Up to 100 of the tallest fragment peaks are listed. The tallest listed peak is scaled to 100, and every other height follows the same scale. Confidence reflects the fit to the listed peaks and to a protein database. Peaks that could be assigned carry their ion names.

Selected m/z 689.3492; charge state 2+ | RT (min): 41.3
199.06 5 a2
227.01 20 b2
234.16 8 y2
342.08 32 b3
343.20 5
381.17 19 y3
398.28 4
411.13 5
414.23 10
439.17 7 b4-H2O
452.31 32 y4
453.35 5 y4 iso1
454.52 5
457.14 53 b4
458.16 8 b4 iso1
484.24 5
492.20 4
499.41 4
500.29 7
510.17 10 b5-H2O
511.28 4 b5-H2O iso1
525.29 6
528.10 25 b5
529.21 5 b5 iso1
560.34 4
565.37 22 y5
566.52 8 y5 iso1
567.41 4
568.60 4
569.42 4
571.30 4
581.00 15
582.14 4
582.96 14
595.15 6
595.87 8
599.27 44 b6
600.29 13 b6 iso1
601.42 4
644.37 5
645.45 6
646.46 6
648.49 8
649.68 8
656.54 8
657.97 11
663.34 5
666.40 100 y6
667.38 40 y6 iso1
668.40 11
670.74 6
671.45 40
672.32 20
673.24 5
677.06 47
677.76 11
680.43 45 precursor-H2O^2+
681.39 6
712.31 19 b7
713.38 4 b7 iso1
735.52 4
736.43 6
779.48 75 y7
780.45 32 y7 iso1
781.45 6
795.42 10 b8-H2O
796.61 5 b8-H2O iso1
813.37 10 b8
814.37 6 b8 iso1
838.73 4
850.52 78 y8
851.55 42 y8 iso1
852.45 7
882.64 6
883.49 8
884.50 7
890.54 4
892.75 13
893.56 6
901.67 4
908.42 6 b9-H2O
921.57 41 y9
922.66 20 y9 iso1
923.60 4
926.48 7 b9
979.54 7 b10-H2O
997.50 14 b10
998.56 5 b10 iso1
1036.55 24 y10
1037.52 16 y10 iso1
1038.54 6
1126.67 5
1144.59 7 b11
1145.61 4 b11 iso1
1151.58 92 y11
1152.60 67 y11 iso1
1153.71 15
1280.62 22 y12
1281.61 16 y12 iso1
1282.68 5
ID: PEDDAAITLAFSK, 0.99
Modifications: none
Calculated monoisotopic mass: 1376.6824 Da
Precursor mass error: +1.1 ppm
Share of listed intensity explained: 72%
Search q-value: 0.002
Source protein: DNA topoisomerase 2-beta (TOP2B, Q02880)
Location: 664-676
Organism: Homo sapiens
Measured neutral mass: 1376.684 Da
Cleavage: one end was not made by the enzyme

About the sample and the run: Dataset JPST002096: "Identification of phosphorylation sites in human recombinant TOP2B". The biological material was derived from Homo sapiens. Enzyme used for proteolysis: trypsin. The spectra were recorded with CID fragmentation. Fragment masses are of low resolution, good to about 0.5 m/z.